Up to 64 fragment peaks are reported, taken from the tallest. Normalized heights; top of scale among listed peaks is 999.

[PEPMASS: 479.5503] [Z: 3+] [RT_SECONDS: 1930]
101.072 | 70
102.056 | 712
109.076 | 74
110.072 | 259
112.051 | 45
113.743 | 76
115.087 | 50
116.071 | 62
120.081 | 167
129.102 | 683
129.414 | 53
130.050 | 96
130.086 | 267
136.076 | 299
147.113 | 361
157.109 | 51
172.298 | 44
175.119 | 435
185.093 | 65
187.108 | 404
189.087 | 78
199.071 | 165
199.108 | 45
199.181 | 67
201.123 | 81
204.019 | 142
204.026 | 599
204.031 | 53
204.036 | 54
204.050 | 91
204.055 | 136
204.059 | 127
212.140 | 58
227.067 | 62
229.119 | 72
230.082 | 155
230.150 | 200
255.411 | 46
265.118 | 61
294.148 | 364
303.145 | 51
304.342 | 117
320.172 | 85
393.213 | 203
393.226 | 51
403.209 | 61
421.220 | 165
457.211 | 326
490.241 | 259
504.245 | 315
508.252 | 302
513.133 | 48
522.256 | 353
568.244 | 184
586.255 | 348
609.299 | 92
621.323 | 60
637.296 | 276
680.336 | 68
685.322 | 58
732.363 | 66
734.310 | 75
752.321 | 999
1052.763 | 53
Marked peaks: y1 +K at 147.113; y2 +M(+15.99) at 294.148; y3 +Y at 457.211; y4 +E at 586.255; y5 +V at 685.322; b2 +RY at 320.172; b3 +T at 421.220; b4 +S at 508.252; b5 +E at 637.296; b6 +D at 752.321; y1-H2O at 129.102; y1-NH3 at 130.086; y2-CH4SO at 230.150; y3-CH4SO at 393.213; y4-CH4SO at 522.256; y4-H2O at 568.244; y5-CH4SO at 621.323; b2-NH3 at 303.145; b3-H2O at 403.209; b4-H2O at 490.241; b6-H2O at 734.310; a3 at 393.226; a5 at 609.299; imm E at 102.056; imm Y at 136.076
Proposed sequence: RYTSEDVEYM(+15.99)K
Probability: 99%
Monoisotopic mass: 1435.6289 Da
Bond coverage: 9 of 10
Residues whose order the peaks leave open: R1-Y2

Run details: The digesting enzyme was trypsin. Spectra were acquired on Q Exactive.